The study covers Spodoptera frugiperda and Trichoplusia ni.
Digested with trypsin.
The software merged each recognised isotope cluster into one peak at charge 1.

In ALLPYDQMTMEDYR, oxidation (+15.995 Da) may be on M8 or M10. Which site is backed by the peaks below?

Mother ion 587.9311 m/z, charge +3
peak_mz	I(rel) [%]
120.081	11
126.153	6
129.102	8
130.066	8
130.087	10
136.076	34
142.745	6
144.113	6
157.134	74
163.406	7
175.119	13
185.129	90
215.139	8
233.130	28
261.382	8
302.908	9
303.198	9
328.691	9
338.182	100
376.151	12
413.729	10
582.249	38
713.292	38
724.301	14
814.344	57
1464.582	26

A fit to y5 at 713.292 and y6 at 814.344 is obtained with M8 and not with M10. The site of modification is M8; the peptide is ALLPYDQM[Oxidation]TMEDYR.

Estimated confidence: almost certain, 99%
Peak assignments:
y1 175.119
y2 338.182
y4 582.249
y5 713.292
y6 814.344
y11 1464.582
b2 185.129
a2 157.134
int PYD 376.151
imm. Y 136.076